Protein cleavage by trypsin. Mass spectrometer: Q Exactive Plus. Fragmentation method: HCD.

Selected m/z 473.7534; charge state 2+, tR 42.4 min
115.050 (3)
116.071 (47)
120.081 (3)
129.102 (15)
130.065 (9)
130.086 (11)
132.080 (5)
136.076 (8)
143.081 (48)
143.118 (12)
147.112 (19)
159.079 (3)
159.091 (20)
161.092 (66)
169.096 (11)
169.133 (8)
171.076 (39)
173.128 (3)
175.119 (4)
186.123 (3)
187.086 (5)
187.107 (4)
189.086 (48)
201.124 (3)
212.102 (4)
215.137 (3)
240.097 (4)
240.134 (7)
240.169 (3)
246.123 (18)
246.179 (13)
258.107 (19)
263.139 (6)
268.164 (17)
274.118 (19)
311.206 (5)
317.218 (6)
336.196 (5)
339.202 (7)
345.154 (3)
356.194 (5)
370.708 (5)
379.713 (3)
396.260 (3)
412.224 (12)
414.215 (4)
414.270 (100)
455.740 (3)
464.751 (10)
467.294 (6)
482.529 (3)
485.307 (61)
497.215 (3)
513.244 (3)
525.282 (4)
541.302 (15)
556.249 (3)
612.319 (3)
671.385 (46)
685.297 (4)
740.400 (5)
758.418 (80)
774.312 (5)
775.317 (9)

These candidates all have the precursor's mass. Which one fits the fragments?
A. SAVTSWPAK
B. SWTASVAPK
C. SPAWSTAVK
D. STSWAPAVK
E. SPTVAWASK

D: STSWAPAVK. Matched b and y ions by option: 2 for A, 3 for B, 3 for C, 10 for D and 1 for E.

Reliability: 0.99
Marked peaks: 147.112 -> y(1)+ +K | 246.179 -> y(2)+ +V | 317.218 -> y(3)+ +A | 414.270 -> y(4)+ +P | 485.307 -> y(5)+ +A | 671.385 -> y(6)+ +W | 336.196 -> y(6)++ | 758.418 -> y(7)+ +S | 379.713 -> y(7)++ | 189.086 -> b(2)+ +ST | 129.102 -> y(1)-H2O+ | 130.086 -> y(1)-NH3+ | 396.260 -> y(4)-H2O+ | 740.400 -> y(7)-H2O+ | 370.708 -> y(7)-H2O++ | 171.076 -> b(2)-H2O+ | 258.107 -> b(3)-H2O+ | 161.092 -> a(2)+ | 464.751 -> parent-H2O++ | 169.096 -> internal AP | 240.134 -> internal APA | 246.123 -> internal SW-CO | 268.164 -> internal PAV | 274.118 -> internal SW | 339.202 -> internal APAV | 345.154 -> internal SWA | 159.091 -> Imm-W